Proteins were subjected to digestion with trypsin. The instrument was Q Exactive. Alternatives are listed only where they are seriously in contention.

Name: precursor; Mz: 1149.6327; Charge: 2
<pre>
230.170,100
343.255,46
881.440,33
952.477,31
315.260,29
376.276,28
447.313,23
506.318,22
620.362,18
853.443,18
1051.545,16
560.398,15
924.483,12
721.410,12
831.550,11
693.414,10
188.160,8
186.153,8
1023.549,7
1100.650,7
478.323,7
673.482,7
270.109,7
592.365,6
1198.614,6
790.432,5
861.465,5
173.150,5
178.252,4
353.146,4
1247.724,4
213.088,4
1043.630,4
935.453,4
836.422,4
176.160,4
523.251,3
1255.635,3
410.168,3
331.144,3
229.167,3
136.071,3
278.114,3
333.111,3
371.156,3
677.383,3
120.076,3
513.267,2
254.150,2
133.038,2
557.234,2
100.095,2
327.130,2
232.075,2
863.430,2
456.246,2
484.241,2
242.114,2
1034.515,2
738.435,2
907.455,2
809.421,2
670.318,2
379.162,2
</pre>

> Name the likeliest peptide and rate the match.
[TMT6plex]-LYNTC[Carbamidomethyl]AVFGPDGTLLAK[TMT6plex]
Assignment confidence: firm

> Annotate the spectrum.
213.088	PD internal
230.170	tag ion
232.075	C[Carbamidomethyl]A internal
270.109	GPD internal
278.114	YN internal
315.260	a(1)
327.130	GPDG internal
331.144	C[Carbamidomethyl]AV internal
343.255	b(1)
371.156	PDGT internal
376.276	y(1)
379.162	YNT internal
447.313	y(2)
478.323	a(2)
484.241	PDGTL internal
506.318	b(2)
560.398	y(3)
592.365	a(3)
620.362	b(3)
673.482	y(4)
693.414	a(4)
721.410	b(4)
831.550	y(6)
853.443	a(5)
863.430	b(5)-18
881.440	b(5)
924.483	a(6)
935.453	b(6)-17
952.477	b(6)
1023.549	a(7)
1034.515	b(7)-17
1043.630	y(8)
1051.545	b(7)
1100.650	y(9)
1198.614	b(8)
1247.724	y(10)
1255.635	b(9)

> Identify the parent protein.
Omega-amidase NIT2 (NIT2, Q9NQR4), residues 93 to 109.